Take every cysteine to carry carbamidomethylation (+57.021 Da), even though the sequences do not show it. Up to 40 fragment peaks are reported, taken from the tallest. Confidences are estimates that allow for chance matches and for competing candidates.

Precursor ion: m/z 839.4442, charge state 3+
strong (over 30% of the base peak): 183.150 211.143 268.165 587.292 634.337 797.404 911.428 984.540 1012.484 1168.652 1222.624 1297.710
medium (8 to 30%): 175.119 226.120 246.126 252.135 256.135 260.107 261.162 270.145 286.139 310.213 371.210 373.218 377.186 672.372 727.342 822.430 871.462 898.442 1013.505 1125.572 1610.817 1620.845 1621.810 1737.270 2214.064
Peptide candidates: {"AMGVEVPIVPGIMPITNYSQLMR": "90%"}
Mods: none
Calculated mass: 2515.3001 Da
Error: +4.2 ppm
Bond coverage: 10 of 22
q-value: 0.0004
Source protein: Methylenetetrahydrofolate reductase (metF, Q1LS18)
Location: 184-206
Neutral mass: 2515.311 Da
Peak annotations: y1 175.119; b3 260.107; int. PGI 268.165; int. GVE 286.139; int. VPI 310.213; b6 587.292; y5 634.337; y6 797.404; y7 911.428; y8 1012.484; y9 1125.572; y10 1222.624; y14 1620.845

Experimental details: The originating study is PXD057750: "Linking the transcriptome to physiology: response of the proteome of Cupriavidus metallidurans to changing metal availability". Derived from Cupriavidus metallidurans CH34. Recorded for this sample: medium: Tris-buffered mineral salt medium with sodium gluconate. Proteolytic enzyme: trypsin. Fragmentation by HCD; spectra measured on Orbitrap Exploris 480.